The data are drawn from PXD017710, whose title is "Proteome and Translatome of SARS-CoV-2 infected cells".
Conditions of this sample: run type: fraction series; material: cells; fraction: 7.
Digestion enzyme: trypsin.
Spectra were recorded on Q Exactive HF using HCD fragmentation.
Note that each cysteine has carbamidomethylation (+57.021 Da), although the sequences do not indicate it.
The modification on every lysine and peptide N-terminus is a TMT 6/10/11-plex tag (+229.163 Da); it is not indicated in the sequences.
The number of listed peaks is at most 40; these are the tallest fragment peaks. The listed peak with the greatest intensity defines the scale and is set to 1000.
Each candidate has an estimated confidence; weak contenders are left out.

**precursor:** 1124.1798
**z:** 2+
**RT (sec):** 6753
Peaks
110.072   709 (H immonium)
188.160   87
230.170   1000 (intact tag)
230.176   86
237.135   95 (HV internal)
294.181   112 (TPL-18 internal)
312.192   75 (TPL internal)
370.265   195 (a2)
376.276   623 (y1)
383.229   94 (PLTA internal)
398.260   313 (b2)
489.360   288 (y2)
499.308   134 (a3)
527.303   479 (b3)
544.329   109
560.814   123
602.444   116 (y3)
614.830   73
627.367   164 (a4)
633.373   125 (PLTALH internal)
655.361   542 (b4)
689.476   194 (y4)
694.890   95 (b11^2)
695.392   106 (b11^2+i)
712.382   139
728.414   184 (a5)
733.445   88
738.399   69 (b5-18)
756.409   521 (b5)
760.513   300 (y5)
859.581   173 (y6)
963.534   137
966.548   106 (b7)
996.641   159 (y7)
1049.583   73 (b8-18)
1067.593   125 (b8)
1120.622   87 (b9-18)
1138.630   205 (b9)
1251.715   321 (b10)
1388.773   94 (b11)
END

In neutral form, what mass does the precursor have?
In daltons, 2246.345, from (m/z − 1.00728) × 2.

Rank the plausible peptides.
PAEQTPLTALHVASLIK
Estimated confidence: 99%

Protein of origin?
Aldehyde dehydrogenase 1A1 (ALDH1A1, P00352), residues 194 to 210.

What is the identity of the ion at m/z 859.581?
Peak at m/z 859.581, assigned y6: the last 6 residues (VASLIK), charge 1+.

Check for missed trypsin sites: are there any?
No missed sites.

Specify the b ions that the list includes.
b2, b3, b4, b5, b7, b8, b9, b10 and b11.